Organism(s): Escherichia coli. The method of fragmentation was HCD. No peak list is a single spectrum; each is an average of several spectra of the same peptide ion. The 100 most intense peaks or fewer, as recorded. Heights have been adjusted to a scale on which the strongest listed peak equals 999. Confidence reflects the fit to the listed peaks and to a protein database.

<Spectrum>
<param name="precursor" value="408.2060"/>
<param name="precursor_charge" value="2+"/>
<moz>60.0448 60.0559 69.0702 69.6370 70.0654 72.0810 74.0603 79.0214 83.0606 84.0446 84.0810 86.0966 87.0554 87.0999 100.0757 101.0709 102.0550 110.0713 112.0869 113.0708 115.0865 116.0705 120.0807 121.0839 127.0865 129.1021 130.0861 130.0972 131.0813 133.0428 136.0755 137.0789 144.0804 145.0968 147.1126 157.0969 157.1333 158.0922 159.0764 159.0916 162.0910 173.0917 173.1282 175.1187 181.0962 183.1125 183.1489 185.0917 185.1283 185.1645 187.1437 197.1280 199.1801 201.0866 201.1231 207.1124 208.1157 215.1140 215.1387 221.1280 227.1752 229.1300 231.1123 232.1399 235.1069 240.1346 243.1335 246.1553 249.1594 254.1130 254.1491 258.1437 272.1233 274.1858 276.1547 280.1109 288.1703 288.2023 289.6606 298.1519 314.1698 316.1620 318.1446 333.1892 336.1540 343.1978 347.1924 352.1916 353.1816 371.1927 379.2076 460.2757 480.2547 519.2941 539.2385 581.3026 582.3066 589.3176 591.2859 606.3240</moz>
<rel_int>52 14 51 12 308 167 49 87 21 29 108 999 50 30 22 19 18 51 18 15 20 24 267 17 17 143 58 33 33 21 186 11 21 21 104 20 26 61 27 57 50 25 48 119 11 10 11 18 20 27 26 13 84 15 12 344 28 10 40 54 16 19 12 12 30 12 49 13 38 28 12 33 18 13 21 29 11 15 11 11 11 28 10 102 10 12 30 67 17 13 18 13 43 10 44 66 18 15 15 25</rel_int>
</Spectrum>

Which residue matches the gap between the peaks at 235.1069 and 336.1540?
The interval measures 101.0471 and matches threonine (T), residue mass 101.0477.

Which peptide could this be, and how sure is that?
* SFTFSAR | confident

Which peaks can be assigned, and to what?
a_1 (60.0448); imm(T) (74.0603); imm(R-17) (112.0869); imm(F) (120.0807); imm(F) 13C (121.0839); y_1-17 (158.0922); y_1 (175.1187); a_2 (207.1124); a_2 13C (208.1157); y_2-17 (229.1300); b_2 (235.1069); y_2 (246.1553); y_3-17 (316.1620); b_3-18 (318.1446); y_3 (333.1892); b_3 (336.1540); y_4 (480.2547); y_5 (581.3026); y_5 13C (582.3066)

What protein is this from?
UPF0053 protein YegH (yegH, P76389), residues 80 to 86.